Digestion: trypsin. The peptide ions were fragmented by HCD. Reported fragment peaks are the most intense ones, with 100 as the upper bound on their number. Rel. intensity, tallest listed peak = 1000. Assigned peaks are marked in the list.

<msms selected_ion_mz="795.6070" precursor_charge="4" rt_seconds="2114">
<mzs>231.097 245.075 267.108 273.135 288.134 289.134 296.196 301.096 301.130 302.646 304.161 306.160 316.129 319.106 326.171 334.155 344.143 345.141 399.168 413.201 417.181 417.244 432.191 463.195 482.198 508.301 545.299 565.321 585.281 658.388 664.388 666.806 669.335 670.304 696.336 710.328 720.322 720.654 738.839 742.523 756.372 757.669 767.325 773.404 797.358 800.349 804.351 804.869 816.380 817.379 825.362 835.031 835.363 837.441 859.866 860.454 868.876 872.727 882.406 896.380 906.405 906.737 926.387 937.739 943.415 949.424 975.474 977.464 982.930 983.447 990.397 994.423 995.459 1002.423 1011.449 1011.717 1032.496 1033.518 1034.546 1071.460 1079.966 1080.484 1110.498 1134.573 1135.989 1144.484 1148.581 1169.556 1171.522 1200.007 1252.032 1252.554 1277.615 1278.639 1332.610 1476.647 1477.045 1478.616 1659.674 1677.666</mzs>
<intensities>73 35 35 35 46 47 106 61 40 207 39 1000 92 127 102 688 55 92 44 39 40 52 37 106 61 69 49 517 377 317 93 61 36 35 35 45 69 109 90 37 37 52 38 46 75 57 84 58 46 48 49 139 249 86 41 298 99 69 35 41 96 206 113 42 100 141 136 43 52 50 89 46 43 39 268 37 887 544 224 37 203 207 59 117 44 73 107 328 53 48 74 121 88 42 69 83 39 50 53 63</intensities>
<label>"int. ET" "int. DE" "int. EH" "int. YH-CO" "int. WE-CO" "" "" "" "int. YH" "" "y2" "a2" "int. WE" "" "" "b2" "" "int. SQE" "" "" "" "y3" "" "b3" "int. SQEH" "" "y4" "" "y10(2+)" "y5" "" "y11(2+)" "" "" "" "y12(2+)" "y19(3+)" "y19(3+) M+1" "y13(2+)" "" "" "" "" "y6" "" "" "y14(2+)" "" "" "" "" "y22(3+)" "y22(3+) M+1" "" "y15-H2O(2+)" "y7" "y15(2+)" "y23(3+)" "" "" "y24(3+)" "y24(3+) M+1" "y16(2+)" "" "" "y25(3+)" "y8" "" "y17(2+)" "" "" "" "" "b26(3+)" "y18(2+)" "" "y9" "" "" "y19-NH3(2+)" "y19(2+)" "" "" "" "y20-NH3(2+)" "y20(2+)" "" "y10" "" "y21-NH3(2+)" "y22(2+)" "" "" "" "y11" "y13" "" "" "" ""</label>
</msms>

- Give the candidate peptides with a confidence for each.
  FWETISQEHGIDEMGSYHGDSDLQLER (confidence 0.99)

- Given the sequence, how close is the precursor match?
  The calculated m/z is 795.6057, so the error is +1.6 ppm.